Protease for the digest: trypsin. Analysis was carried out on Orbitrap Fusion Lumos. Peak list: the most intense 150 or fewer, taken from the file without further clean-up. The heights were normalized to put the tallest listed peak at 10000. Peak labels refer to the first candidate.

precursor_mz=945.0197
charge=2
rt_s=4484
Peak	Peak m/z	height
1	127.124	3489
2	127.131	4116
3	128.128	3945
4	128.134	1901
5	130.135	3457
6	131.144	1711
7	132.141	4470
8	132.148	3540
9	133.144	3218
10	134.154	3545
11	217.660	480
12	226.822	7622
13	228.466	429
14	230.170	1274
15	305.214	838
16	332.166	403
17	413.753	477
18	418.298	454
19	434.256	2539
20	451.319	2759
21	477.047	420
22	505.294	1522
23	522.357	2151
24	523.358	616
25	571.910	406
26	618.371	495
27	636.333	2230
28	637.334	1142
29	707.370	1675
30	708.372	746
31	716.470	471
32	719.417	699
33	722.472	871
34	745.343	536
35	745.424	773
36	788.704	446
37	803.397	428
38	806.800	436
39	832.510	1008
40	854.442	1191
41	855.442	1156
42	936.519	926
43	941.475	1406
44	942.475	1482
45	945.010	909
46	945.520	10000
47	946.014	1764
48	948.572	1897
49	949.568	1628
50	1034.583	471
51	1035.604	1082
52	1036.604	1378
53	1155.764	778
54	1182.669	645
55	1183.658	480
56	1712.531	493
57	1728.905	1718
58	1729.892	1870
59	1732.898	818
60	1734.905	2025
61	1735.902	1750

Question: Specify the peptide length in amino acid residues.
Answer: Residues: 12.

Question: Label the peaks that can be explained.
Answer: y1 +K(+304.21) at 451.32, y2 +A at 522.36, y4 +SL at 722.47, y6 +PE at 948.57, y7 +S at 1035.60, y8 +F at 1182.67, b1 +(+304.21)-E at 434.26, b2 +A at 505.29, b3 +M at 636.33, b4 +A at 707.37, b5 +F at 854.44, b6 +S at 941.48, parent-NH3^2 at 936.52, tag ion at 305.21, reporter at 127.12, reporter at 127.13, reporter at 128.13, reporter at 128.13, reporter at 130.14, reporter at 131.14, reporter at 132.14, reporter at 132.15, reporter at 133.14, reporter at 134.15, y2 M+1 at 523.36, b3 M+1 at 637.33, b4 M+1 at 708.37, b5 M+1 at 855.44, b6 M+1 at 942.48, y6 M+1 at 949.57, y7 M+1 at 1036.60

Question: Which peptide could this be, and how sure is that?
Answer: (+304.21)-EAMAFSPESLAK(+304.21)
Estimated confidence: 0.99
Other contenders: n/a

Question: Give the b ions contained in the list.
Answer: b1, b2, b3, b4, b5 and b6.